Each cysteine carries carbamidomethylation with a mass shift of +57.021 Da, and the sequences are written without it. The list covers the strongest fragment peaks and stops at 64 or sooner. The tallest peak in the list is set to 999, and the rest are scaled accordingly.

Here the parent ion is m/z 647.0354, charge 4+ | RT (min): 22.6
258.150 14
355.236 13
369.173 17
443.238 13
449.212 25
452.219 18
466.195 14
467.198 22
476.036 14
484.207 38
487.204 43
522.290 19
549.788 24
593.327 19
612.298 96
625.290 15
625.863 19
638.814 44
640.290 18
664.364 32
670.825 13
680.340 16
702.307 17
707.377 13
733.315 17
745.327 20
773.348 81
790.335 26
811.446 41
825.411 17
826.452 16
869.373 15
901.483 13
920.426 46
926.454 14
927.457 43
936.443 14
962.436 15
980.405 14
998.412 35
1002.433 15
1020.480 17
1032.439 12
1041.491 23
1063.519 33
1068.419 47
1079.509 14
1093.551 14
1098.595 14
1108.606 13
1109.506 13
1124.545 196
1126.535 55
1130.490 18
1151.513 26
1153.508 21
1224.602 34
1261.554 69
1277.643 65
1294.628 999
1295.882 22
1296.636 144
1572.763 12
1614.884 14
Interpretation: no reliable match
Measured neutral mass: 2584.112 Da

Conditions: The biological source of the sample is Homo sapiens. The digestion used trypsin. Source instrument: maXis.